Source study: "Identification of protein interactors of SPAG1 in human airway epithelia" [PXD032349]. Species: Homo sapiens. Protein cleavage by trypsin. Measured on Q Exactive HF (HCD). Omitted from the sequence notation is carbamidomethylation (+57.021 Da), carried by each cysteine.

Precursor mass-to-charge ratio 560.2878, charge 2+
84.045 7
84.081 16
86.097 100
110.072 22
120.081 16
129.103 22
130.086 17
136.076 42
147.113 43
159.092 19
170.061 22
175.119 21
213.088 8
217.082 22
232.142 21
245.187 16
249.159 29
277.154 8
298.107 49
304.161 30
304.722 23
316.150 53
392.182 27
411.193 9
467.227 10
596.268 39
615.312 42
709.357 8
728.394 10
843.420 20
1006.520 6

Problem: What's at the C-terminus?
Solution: R, that is, arginine.

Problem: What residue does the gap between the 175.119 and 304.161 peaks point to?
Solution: Taking the difference yields 129.042, in agreement with glutamate (E), residue mass 129.043.

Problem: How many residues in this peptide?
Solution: Length: 9 residues.

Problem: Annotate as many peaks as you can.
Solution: y1 at 175.119, y2 at 304.161, y5 at 615.312, y6 at 728.394, y7 at 843.420, b2 at 277.154, b3 at 392.182, a2 at 249.159, E-18 immonium at 84.045, L/I immonium at 86.097, Y immonium at 136.076

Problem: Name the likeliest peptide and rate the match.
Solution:
- LYDLPVDER: 99%

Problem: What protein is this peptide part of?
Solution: Polyunsaturated fatty acid lipoxygenase ALOX15 (ALOX15, P16050), residues 157 to 165.

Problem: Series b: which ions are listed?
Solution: b2 and b3.

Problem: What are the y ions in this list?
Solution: y1, y2, y5, y6 and y7.

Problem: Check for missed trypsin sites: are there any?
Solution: No.